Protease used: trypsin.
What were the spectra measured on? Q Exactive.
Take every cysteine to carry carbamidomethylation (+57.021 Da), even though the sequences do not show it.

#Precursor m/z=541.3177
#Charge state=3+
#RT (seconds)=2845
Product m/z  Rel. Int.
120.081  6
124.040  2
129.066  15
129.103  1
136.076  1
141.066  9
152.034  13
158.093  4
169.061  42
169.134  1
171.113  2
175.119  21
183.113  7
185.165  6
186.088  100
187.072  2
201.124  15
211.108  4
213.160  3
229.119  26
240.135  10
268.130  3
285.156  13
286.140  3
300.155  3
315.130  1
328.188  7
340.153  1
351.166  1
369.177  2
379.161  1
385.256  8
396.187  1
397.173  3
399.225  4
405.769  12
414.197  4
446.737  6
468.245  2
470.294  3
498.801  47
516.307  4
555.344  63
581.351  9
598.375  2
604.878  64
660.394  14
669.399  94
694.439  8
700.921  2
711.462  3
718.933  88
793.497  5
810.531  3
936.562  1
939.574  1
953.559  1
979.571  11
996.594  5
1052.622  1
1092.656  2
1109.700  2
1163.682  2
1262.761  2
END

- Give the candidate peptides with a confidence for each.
  GQVEVIGEVIGRPLR (confidence 0.99)

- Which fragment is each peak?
  175.119 = y1 | 385.256 = y3 | 598.375 = y5 | 711.462 = y6 | 810.531 = y7 | 405.769 = y7++ | 939.574 = y8 | 470.294 = y8++ | 996.594 = y9 | 498.801 = y9++ | 555.344 = y10++ | 604.878 = y11++ | 669.399 = y12++ | 718.933 = y13++ | 186.088 = b2 | 285.156 = b3 | 414.197 = b4 | 581.351 = y5-NH3 | 694.439 = y6-NH3 | 793.497 = y7-NH3 | 979.571 = y9-NH3 | 1092.656 = y10-NH3 | 660.394 = y12-H2O++ | 169.061 = b2-NH3 | 268.130 = b3-NH3 | 396.187 = b4-H2O | 397.173 = b4-NH3 | 158.093 = a2 | 171.113 = int. IG | 185.165 = int. VI-CO | 187.072 = int. GE | 201.124 = int. VE-CO | 211.108 = int. VE-H2O | 213.160 = int. VI | 229.119 = int. VE | 286.140 = int. GEV | 300.155 = int. IGE | 328.188 = int. VEV | 399.225 = int. EVIG

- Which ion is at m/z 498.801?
  That peak, m/z 498.801, is y9++: the last 9 residues (GEVIGRPLR), charge 2+.

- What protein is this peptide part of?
  Hydroxylase (FRAAL4824, Q0RGC3), residues 193 to 207.

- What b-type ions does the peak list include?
  b2, b3 and b4.